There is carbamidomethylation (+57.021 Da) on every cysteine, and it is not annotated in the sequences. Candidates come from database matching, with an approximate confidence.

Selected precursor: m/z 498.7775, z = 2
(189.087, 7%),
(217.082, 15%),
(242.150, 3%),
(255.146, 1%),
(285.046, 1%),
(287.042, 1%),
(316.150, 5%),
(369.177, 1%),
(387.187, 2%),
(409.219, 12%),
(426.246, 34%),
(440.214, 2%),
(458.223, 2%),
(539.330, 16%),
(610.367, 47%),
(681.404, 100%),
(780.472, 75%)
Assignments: a2 at 189.087 | b2 at 217.082 | internal VAA at 242.150 | y2-NH3 at 255.146 | b3 at 316.150 | b4-H2O at 369.177 | b4 at 387.187 | y4-NH3 at 409.219 | y4 at 426.246 | b5-H2O at 440.214 | b5 at 458.223 | y5 at 539.330 | y6 at 610.367 | y7 at 681.404 | y8 at 780.472
Best match: SEVAALPGPR
Confidence in the match: almost certain, 99%
Not ruled out: none
Monoisotopic mass: 995.5400 Da; Mass error: +0.5 ppm; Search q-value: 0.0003; Source protein: Perilipin-1 (PLIN1, O60240); Residues: 320-329; Taxon: Homo sapiens; Observed mass: 995.540 Da; Cleavage: one end was not made by the enzyme

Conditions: This one is from Homo sapiens. Recorded for this sample: clinical group: ovarian cancer metastasis; extract: ECM enrichment, urea solubilization, trypsin digest. The digestion used trypsin. The peptides were measured on Q Exactive.